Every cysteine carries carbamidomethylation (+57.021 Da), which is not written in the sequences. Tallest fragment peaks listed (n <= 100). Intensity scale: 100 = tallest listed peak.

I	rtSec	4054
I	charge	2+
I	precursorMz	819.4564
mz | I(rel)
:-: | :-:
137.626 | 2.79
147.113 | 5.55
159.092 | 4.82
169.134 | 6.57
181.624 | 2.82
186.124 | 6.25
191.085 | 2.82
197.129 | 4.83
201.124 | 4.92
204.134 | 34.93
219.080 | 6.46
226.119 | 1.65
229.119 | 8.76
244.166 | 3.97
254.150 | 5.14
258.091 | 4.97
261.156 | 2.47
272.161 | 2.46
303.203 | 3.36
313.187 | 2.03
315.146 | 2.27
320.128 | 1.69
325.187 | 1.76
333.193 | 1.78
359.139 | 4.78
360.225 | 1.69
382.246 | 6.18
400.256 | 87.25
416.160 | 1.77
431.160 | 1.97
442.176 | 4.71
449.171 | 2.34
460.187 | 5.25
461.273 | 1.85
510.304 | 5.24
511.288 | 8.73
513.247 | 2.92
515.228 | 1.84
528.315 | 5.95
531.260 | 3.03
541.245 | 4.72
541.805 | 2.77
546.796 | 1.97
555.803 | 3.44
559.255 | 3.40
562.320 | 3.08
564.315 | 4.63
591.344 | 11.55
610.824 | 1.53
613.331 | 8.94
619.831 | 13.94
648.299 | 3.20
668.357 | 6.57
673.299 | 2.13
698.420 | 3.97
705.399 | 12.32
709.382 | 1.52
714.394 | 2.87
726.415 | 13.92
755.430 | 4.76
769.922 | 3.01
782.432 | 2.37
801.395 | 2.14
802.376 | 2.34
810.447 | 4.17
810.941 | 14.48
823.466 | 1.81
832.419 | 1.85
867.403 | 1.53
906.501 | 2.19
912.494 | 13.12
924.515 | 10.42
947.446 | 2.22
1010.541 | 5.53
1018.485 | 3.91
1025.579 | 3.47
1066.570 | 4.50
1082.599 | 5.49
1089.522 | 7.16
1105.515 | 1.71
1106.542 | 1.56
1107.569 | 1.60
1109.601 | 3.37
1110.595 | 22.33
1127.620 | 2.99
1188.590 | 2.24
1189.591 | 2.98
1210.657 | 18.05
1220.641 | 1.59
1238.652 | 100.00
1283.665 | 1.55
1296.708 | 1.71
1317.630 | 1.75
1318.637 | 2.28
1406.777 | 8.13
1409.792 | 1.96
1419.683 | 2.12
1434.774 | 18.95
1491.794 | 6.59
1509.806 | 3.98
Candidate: VELDRLPTWQPVGK
Confidence: 99%
Molecular formula: C75H120N20O21 | Intensity explained: 77% | Bond coverage: 13 of 13 | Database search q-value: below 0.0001 | From protein: Intercellular adhesion molecule 1 (ICAM1, Q9ERF7) | Neutral mass: 1636.898 Da
Annotated peaks:
* 147.113 = y1
* 204.134 = y2
* 303.203 = y3
* 400.256 = y4
* 528.315 = y5
* 714.394 = y6
* 912.494 = y8
* 1025.579 = y9
* 591.344 = y10++
* 1296.708 = y11
* 1409.792 = y12
* 705.399 = y12++
* 769.922 = y13++
* 229.119 = b2
* 613.331 = b5
* 726.415 = b6
* 823.466 = b7
* 924.515 = b8
* 1110.595 = b9
* 555.803 = b9++
* 1238.652 = b10
* 619.831 = b10++
* 668.357 = b11++
* 1434.774 = b12
* 1491.794 = b13
* 186.124 = y2-H2O
* 382.246 = y4-H2O
* 511.288 = y5-NH3
* 709.382 = b6-NH3
* 906.501 = b8-H2O
* 546.796 = b9-H2O++
* 1220.641 = b10-H2O
* 610.824 = b10-H2O++
* 201.124 = a2
* 698.420 = a6
* 1082.599 = a9
* 1210.657 = a10
* 1406.777 = a12
* 810.447 = precursor-H2O++
* 810.941 = precursor-NH3++
* 169.134 = int. PV-CO
* 197.129 = int. PV
* 226.119 = int. QP
* 254.150 = int. PVG
* 315.146 = int. WQ
* 325.187 = int. QPV
* 513.247 = int. PTWQ
* 159.092 = immonium W

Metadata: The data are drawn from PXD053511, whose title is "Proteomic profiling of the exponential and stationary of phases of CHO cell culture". Source species: Cricetulus griseus. The sample: strain: CHO-K1GS (non-antibody producing); material: cell pellet; medium: CD FortiCHO with 4 mM L-glutamine; treatment: cycloheximide before harvest; dose: 100 µg/ml for 5 min; time: 96 h (exponential phase). The peptides result from digestion with trypsin. Precursors were fragmented using HCD; instrument: Orbitrap Eclipse.